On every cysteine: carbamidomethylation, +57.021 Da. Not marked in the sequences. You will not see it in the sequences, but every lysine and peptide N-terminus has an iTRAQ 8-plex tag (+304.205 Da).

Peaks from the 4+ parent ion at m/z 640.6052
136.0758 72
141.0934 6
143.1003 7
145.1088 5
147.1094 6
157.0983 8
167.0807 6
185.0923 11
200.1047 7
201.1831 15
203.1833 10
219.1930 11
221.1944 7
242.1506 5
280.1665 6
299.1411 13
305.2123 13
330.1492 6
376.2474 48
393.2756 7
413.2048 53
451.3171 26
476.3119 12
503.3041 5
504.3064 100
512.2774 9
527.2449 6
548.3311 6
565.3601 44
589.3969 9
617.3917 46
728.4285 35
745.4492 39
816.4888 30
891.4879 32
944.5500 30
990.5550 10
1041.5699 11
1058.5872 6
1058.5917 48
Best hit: AQIQAQNPSIDVVYYNK (confidence 99%)
Monoisotopic mass: 2558.3954 Da; Precursor mass error: -1.5 ppm; Share of listed intensity explained: 85%; Backbone bonds with an ion: 12 of 16; From protein: Sideroflexin-3 (Sfxn3, Q91V61); Precursor neutral mass: 2558.392 Da
Identified fragments:
136.0758 72 imm. Y
141.0934 6 ?
143.1003 7 ?
145.1088 5 ?
147.1094 6 ?
157.0983 8 int(PS-CO)
167.0807 6 int(PS-H2O)
185.0923 11 int(PS)
200.1047 7 int(QA)
201.1831 15 ?
203.1833 10 ?
219.1930 11 ?
221.1944 7 ?
242.1506 5 int(QI)
280.1665 6 ?
299.1411 13 ?
305.2123 13 tag ion
330.1492 6 ?
376.2474 48 b1
393.2756 7 ?
413.2048 53 int(PSID)
451.3171 26 y1
476.3119 12 a2
503.3041 5 ?
504.3064 100 b2
512.2774 9 ?
527.2449 6 ?
548.3311 6 y2-NH3
565.3601 44 y2
589.3969 9 a3
617.3917 46 b3
728.4285 35 y3
745.4492 39 b4
816.4888 30 b5
891.4879 32 y4
944.5500 30 b6
990.5550 10 y5
1041.5699 11 b7-NH3
1058.5872 6 ?
1058.5917 48 b7

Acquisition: The origin of the sample is Mus musculus. Experimental condition: material: cultured fibroblast cells; time: 24 h treatment; medium: DMEM with 10% fetal bovine serum; mixed in run: normal NIH-3T3 and Ras-transformed NIH-3T3 cells treated with vehicle (DMSO), geldanamycin, PU-H71 or pochoxime A. The peptides result from digestion with trypsin. MS instrument: TripleTOF 5600.